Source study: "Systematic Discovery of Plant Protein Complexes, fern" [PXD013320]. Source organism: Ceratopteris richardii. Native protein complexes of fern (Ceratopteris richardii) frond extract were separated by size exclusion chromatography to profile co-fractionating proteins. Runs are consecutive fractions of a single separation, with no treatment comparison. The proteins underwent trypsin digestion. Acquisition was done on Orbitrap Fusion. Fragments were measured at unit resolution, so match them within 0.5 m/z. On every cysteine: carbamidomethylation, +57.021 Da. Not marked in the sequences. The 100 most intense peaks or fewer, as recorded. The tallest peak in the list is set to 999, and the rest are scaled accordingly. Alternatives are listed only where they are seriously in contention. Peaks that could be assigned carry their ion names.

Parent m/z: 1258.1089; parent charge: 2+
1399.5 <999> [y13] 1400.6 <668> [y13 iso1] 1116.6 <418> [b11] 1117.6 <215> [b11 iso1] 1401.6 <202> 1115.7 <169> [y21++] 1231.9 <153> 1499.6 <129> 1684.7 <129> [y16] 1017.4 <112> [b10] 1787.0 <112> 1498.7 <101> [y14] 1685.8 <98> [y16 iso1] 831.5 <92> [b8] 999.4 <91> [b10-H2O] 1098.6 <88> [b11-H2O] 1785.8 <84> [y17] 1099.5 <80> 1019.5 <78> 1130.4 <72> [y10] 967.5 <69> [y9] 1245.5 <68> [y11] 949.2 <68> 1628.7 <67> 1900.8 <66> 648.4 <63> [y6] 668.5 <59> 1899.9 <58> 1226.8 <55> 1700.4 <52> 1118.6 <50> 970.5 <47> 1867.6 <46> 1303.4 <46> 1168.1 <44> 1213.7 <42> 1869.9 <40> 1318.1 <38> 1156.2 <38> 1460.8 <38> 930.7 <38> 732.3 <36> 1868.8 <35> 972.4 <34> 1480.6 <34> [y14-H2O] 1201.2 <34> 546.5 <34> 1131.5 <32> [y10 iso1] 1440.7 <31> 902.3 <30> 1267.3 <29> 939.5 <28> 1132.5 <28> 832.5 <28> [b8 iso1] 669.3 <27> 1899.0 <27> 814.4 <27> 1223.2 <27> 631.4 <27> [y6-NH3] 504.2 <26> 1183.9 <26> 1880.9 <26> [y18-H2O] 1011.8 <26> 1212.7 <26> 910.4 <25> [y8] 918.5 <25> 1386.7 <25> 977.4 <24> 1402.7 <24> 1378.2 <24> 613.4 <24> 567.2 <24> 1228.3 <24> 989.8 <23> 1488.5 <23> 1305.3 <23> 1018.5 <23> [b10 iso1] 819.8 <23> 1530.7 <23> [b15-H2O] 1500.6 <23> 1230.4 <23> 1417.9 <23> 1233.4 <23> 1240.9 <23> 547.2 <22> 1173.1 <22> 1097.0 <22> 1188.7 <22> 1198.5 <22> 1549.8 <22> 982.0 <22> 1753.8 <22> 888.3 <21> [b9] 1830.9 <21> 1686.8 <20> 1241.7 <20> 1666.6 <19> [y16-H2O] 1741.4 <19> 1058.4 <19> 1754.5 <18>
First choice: ADVPAYLTGEVPGDYGFDPFGLSK
Conf.: 0.99
PTMs: none | Monoisotopic mass: 2514.1955 Da | Matched intensity: 57% | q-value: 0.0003 | Protein: Chlorophyll a-b binding protein, chloroplastic (KP509_04G028300, A0A8T2UXT2) | Order not fixed by the main ion series: A1-V3, P4-L7, P12-G13, F17-D18, P19-K24